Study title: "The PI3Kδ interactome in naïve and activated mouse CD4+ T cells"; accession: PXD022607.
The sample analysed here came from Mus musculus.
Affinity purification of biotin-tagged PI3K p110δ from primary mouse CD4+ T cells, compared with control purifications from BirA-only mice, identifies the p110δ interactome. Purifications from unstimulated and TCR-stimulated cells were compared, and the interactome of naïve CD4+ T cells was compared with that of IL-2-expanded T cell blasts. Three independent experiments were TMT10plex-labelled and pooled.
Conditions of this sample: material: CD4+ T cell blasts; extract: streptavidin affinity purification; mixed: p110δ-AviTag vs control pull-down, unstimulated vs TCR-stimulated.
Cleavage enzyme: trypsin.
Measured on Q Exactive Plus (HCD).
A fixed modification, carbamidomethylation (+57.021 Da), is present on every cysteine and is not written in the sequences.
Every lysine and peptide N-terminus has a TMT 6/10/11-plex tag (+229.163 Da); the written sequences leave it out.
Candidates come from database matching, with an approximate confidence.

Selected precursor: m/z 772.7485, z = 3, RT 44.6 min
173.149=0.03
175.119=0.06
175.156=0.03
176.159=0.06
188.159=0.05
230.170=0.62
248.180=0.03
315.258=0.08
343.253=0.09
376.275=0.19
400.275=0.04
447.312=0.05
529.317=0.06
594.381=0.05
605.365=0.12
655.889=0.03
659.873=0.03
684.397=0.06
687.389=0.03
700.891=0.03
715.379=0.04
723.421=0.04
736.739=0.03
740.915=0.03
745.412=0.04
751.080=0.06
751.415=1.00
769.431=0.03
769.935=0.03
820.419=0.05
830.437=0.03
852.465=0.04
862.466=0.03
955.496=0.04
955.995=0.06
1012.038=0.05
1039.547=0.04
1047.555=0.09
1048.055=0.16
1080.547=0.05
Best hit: LGEGEGSM[+15.9949]TKEEFAK
Assignment confidence: very strong
PTMs: oxidation on M8
Calculated monoisotopic mass: 2315.2287 Da
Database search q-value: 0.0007
Measured neutral mass: 2315.224 Da
Residues whose order the peaks leave open: G4-E5, G6-M8
Interpreted peaks: {"751.415": "precursor-CH4SO^3+", "230.170": "tag ion", "376.275": "y1", "605.365": "y6^2+", "343.253": "b1", "315.258": "a1", "529.317": "b3", "594.381": "y3", "447.312": "y2", "723.421": "y4", "852.465": "y5", "715.379": "b5", "400.275": "b2", "655.889": "y7^2+", "687.389": "a5"}